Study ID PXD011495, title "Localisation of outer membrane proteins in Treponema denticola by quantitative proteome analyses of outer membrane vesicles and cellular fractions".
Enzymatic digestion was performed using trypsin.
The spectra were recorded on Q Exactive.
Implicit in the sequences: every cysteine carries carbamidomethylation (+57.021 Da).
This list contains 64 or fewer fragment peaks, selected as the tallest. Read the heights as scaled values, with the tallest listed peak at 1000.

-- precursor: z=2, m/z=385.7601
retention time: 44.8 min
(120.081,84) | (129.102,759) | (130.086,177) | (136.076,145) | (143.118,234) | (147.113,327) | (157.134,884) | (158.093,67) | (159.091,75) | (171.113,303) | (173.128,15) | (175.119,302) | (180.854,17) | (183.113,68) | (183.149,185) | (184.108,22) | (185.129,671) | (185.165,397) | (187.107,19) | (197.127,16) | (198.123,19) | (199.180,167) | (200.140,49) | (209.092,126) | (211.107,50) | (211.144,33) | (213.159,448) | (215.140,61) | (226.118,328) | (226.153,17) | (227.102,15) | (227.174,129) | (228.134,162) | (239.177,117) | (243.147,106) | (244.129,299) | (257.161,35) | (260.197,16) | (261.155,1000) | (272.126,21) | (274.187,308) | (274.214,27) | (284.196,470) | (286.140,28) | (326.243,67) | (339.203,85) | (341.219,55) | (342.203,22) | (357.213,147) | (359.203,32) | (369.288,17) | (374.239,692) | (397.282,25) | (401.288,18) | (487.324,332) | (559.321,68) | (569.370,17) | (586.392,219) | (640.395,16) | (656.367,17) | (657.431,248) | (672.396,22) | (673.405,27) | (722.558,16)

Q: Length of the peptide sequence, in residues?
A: 7 amino acid residues.

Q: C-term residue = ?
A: K (lysine).

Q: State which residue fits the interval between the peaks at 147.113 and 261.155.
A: Spacing 114.042 -> asparagine (N), residue mass 114.043.

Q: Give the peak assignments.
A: {"y2+": 261.155, "a2+": 157.134, "y1-H2O+": 129.102, "y3+": 374.239, "b2+": 185.129, "b3+": 284.196, "internal VI": 213.159, "internal VI-CO": 185.165, "y4+": 487.324, "y1+": 147.113, "internal AV": 171.113, "y2-NH3+": 244.129, "y6+": 657.431, "internal AV-CO": 143.118, "y5+": 586.392, "y1-NH3+": 130.086, "internal IL-CO": 199.180, "internal LN": 228.134, "y3-NH3+": 357.213, "internal IL": 227.174, "y2-H2O+": 243.147, "internal VIL": 326.243, "internal ILN": 341.219, "internal LN-CO": 200.140, "b4+": 397.282, "y5-NH3+": 569.370, "a4+": 369.288}

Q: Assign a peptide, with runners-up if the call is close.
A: IAVILNK (0.99)

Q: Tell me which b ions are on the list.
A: b2, b3 and b4.

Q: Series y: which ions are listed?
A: y1, y2, y3, y4, y5 and y6.